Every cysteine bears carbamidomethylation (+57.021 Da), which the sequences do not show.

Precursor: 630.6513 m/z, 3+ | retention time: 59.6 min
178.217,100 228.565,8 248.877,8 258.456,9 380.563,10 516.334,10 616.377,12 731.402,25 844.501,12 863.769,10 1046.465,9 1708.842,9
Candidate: ERK(gg)EMEELDTLNIR
How sure: 60%
Neutral mass: 1888.932 Da
Peak assignments:
178.217,100(?) 228.565,8(?) 248.877,8(?) 258.456,9(?) 380.563,10(?) 516.334,10(?) 616.377,12(y_5) 731.402,25(y_6) 844.501,12(y_7) 863.769,10(?) 1046.465,9(b_7) 1708.842,9(?)

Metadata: The sample comes from Homo sapiens. Sample conditions: strain: HEK293T; material: cells; genotype: mysterin RING finger and ATPase mutant (H4014N/K2426A/K2775A) overexpression; extract: K-ε-GG ubiquitin remnant peptide enrichment. The protease used was trypsin. MS/MS on Orbitrap Fusion Lumos, fragmentation by HCD.